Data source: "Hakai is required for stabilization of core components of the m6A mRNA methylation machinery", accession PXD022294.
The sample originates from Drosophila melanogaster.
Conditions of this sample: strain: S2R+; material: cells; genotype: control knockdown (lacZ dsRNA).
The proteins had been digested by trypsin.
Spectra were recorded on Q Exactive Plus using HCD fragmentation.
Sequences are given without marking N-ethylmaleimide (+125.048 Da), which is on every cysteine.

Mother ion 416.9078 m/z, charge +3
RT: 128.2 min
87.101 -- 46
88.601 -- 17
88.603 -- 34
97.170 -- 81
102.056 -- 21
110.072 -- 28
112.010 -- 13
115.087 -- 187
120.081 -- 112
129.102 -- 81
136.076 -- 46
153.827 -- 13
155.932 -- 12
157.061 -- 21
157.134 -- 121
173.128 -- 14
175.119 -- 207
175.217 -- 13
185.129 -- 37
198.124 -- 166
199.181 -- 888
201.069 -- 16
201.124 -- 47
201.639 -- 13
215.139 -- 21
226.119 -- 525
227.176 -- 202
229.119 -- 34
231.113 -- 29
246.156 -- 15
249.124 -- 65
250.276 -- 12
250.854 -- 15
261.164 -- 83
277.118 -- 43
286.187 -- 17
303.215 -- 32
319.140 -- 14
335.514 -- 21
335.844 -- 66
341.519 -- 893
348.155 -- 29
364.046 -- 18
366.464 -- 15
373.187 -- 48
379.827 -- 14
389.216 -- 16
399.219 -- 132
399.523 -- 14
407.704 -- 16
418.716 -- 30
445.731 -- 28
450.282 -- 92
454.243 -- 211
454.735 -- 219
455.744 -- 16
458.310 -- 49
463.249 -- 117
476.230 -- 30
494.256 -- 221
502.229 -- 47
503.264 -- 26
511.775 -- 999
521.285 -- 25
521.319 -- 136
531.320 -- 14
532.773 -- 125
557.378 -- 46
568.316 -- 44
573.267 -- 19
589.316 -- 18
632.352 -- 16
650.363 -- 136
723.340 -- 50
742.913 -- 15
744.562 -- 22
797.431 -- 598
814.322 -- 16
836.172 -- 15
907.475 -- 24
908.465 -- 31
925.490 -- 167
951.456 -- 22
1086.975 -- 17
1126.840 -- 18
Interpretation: LLPQFEAFKR
Chance of being right: 0.99
Mods: none
Matched intensity: 77%
Cleavages seen: 9 of 9
Taxon: Drosophila melanogaster
Neutral mass: 1247.702 Da
Residues whose order the peaks leave open: none
Peaks accounted for:
- y1, 175.12
- y2, 303.22
- y3, 450.28
- y4, 521.32
- y4^2, 261.16
- y5, 650.36
- y6, 797.43
- y6^2, 399.22
- y7, 925.49
- y7^2, 463.25
- y8^2, 511.78
- y8^3, 341.52
- y9^2, 568.32
- b2, 227.18
- y2-NH3, 286.19
- y5-H2O, 632.35
- y7-H2O, 907.48
- y7-NH3, 908.47
- y7-H2O^2, 454.24
- y7-NH3^2, 454.74
- y8-NH3^2, 503.26
- a2, 199.18
- int(PQ-CO), 198.12
- int(PQ), 226.12
- int(FE-CO), 249.12
- int(FE), 277.12
- int(FEA), 348.16
- int(PQF), 373.19
- int(PQFE), 502.23
- int(PQFEA), 573.27
- E immonium, 102.06
- F immonium, 120.08